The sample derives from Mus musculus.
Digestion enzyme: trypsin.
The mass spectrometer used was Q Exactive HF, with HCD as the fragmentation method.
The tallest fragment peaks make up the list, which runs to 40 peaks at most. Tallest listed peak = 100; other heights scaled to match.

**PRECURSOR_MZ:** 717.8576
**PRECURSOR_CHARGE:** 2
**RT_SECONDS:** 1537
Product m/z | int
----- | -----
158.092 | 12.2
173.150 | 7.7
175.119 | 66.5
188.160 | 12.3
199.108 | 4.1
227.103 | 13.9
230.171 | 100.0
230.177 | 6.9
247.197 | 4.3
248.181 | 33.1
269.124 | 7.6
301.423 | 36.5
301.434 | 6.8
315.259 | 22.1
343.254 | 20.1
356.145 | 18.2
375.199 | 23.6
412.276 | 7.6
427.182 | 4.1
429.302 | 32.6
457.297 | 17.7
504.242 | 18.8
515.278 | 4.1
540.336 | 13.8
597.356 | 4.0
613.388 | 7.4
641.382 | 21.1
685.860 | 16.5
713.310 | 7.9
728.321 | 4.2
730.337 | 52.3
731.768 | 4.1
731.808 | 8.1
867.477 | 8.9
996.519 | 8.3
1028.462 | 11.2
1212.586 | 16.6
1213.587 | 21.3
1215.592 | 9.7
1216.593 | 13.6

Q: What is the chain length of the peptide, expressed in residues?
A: The peptide is 10 residues long.

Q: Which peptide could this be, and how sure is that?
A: (+229.16)-LNM(+15.99)TPEEAER
ID confidence: secure, 99%
Runners-up: -

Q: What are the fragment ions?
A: tag ion = 230.171; y(1) = 175.119; y(6) = 730.337; a(2) = 429.302; y(3) = 375.199; a(1) = 315.259; b(4)-CH4SO = 641.382; b(1) = 343.254; y(4) = 504.242; internal PEE = 356.145; b(2) = 457.297; parent-CH4SO^2 = 685.860; b(3)-CH4SO = 540.336; y(1)-NH3 = 158.092; y(9)-CH4SO = 1028.462; b(6)-CH4SO = 867.477; b(7)-CH4SO = 996.519; y(6)-NH3 = 713.310; internal PEEA = 427.182

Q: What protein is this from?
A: Eukaryotic translation initiation factor 3 subunit E (Eif3e, P60229), residues 360 to 369.

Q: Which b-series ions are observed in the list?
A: b1 and b2.